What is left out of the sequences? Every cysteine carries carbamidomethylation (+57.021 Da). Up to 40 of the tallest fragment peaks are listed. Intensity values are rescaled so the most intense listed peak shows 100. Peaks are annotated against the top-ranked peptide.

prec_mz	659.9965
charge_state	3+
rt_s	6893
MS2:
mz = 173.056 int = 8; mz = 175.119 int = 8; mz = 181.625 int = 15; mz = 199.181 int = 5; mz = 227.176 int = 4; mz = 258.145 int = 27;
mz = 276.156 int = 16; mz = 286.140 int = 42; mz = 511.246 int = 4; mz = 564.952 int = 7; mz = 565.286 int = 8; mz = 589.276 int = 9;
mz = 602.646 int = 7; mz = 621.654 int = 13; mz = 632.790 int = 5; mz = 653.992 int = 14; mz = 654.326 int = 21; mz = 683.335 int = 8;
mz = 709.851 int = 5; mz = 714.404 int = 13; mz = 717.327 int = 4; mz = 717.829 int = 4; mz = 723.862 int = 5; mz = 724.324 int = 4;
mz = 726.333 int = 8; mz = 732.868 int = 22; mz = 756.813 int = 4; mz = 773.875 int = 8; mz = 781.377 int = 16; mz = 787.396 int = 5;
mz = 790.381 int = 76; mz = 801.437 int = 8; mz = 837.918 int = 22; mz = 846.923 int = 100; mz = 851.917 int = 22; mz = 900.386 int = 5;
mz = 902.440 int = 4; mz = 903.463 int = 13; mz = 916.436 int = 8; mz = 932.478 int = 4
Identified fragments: 173.056 = b2, 199.181 = LL-CO internal, 227.176 = LL internal, 258.145 = a3, 276.156 = y2, 286.140 = b3, 564.952 = y15+++, 565.286 = y15+++ isotope, 602.646 = y16+++, 621.654 = y17+++, 653.992 = p-H2O+++, 654.326 = p-NH3+++, 683.335 = y12++, 714.404 = y6, 723.862 = y13-H2O++, 732.868 = y13++, 781.377 = y14-H2O++, 790.381 = y14++, 801.437 = y7, 837.918 = y15-H2O++, 846.923 = y15++, 903.463 = y16++
Call: DGLLDVVEGLQSPLVEEK and a calcium ion in place of two protons (+37.947 Da), position not fixed by the fragments - about even

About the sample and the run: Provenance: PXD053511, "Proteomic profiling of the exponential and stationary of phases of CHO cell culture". Organism(s): Cricetulus griseus. The sample: strain: CHO-K1GS (non-antibody producing); material: cell pellet; medium: CD FortiCHO with 4 mM L-glutamine; treatment: cycloheximide before harvest; dose: 100 µg/ml for 5 min; time: 96 h (exponential phase). Proteolysis was carried out with trypsin. Setup: Orbitrap Eclipse, HCD.